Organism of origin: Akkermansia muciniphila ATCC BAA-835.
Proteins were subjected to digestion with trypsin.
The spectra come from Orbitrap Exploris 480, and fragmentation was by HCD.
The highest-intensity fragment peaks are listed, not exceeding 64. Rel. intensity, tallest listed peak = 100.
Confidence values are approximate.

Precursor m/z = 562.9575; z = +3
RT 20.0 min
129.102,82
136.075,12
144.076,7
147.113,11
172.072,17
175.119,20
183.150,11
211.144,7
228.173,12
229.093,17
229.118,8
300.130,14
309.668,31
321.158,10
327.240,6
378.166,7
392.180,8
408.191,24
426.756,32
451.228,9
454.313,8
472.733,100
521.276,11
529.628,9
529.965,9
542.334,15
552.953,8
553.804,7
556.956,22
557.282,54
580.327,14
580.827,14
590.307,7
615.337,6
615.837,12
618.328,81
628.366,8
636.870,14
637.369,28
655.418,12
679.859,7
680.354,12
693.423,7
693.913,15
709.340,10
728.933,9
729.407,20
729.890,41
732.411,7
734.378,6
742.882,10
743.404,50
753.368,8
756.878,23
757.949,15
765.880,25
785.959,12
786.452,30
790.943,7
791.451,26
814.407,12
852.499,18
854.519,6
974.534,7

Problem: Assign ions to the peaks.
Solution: 175.119 is y_1, 451.228 is y_3, 472.733 is y_7²⁺, 709.340 is y_12²⁺, 765.880 is y_13²⁺, 454.313 is b_4, 743.404 is b_7, 756.878 is b_13²⁺, 590.307 is y_4-NH3, 753.368 is y_5-NH3, 556.956 is parent-H2O³⁺, 557.282 is parent-NH3³⁺, 136.075 is imm Y

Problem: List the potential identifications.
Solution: {"RLALSSDSSYRFER": 0.99}

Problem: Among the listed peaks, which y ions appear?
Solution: y1, y3, y7, y12 and y13.